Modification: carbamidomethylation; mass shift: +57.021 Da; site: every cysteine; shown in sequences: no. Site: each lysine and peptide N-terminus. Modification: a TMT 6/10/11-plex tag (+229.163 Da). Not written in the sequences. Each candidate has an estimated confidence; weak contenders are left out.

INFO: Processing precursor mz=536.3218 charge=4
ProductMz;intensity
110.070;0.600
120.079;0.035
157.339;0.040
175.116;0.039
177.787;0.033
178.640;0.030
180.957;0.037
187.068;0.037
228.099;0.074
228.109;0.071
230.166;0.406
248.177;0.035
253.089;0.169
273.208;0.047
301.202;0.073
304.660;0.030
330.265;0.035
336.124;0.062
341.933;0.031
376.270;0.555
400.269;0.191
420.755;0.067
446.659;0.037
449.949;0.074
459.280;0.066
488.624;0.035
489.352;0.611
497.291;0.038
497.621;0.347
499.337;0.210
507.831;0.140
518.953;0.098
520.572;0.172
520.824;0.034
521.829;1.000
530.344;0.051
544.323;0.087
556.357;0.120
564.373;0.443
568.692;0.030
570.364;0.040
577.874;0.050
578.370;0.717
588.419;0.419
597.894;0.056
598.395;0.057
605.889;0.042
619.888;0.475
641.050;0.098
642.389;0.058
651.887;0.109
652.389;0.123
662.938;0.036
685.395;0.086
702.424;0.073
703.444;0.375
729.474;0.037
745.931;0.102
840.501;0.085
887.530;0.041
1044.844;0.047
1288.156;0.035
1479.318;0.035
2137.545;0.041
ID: AVVGEKIM(+15.99)HDVIK
Match probability: 0.99
Chemical formula: C88[13C]12H171N20[15N]3O25S
Calculated monoisotopic mass: 2141.2851 Da
Bonds covered: 12 of 12
Protein: Syntaxin-binding protein 1 (Stxbp1, O08599)
Protein positions: 8-20
Neutral mass: 2141.258 Da
Residues the ladder does not order: none
Ions assigned: 110.070 is H immonium, 187.068 is int(GE), 230.166 is cleaved tag, 253.089 is int(HD), 273.208 is a1, 301.202 is b1, 376.270 is y1, 400.269 is b2, 420.755 is y5^2, 489.352 is y2, 499.337 is b3, 518.953 is b10^3, 521.829 is b6^2, 544.323 is int(GEK), 556.357 is b4, 578.370 is b7^2, 588.419 is y3, 651.887 is b8^2, 652.389 is b8^2 iso1, 685.395 is b5, 703.444 is y4, 840.501 is y5

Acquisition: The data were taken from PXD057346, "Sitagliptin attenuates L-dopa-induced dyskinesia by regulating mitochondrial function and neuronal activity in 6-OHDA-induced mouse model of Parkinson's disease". The sample under study is from Mus musculus. Conditions of this sample: run type: fraction series; material: striatum; mixed conditions: vehicle + L-dopa and sitagliptin + L-dopa; fraction: fraction 09. The peptides come from proteins digested with trypsin. Mass spectrometer: Orbitrap Exploris 240. Fragmentation method: HCD.